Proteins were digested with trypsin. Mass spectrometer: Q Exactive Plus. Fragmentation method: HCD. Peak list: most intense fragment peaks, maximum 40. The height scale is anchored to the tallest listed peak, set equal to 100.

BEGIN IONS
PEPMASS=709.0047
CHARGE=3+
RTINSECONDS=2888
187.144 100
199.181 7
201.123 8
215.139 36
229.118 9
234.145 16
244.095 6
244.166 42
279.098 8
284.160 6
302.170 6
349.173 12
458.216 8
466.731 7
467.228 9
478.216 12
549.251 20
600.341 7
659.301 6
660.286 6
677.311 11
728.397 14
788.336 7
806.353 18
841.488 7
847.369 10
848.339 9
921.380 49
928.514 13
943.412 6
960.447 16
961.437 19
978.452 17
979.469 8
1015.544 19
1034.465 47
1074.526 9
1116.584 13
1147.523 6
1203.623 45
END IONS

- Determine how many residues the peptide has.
  The peptide is 17 residues long.

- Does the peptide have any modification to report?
  Yes. Reportable: a diglycine remnant of ubiquitin on K4.

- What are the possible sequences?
  QDTK(+114.04)YDLILDEQAEDSK
Confidence: almost certain

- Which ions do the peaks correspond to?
  y2 234.145
y3 349.173
y4 478.216
y5 549.251
y6 677.311
y7 806.353
y8 921.380
y9 1034.465
b2 244.095
b7 978.452
y6-H2O 659.301
y6-NH3 660.286
y7-H2O 788.336
b6-NH3 848.339
b7-H2O 960.447
internal-DL-CO 201.123
internal-DL 229.118
internal-YD 279.098
Apparently also in the isolation window: TLSTSSIQNEIPK (2+), giving b2 215.139, y2 244.166, b3 302.170, y6 728.397, y8 928.514, y9 1015.544, y10 1116.584, y11 1203.623